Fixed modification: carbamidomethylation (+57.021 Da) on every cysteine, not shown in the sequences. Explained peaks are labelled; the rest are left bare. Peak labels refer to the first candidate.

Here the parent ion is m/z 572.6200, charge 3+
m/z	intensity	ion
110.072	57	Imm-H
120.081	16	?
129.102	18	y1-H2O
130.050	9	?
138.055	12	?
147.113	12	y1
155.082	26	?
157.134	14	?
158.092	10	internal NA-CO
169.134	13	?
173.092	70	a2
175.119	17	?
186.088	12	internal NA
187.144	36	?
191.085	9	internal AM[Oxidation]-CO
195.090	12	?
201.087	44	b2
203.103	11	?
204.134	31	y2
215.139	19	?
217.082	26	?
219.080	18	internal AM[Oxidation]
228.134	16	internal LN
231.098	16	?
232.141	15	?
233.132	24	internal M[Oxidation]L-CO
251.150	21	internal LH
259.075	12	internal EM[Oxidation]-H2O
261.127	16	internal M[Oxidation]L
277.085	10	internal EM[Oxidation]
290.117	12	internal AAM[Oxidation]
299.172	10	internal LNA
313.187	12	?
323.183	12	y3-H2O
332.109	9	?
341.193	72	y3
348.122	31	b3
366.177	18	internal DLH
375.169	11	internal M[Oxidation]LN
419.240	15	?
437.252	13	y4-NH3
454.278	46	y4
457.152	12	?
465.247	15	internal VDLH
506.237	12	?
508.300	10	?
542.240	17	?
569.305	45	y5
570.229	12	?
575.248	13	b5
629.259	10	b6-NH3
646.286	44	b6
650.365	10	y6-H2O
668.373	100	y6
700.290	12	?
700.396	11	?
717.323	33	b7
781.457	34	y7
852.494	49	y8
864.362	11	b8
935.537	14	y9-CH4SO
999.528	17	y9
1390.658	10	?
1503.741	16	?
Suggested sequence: AEM[Oxidation]LNAAM[Oxidation]AIVDLHGK 99%
PTMs: oxidation on M3 and oxidation on M8
Elemental formula: C72H122N20O24S2
Theoretical neutral mass: 1714.8382 Da
Precursor error: -0.0 ppm
Backbone bonds with an ion: 13 of 15
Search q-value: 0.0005
Neutral mass: 1714.838 Da
Residues whose order the peaks leave open: A1-E2, L4-N5

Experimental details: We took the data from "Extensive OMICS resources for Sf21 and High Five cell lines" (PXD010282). Species in the dataset: Spodoptera frugiperda and Trichoplusia ni. Sample details: strain: Sf21; material: cells; extract: tryptic peptides, high pH reversed-phase prefractionated; method: MaxQuant Andromeda peak list, HCD FTMS. The peptides come from proteins digested with trypsin. The software merged each recognised isotope cluster into one peak at charge 1.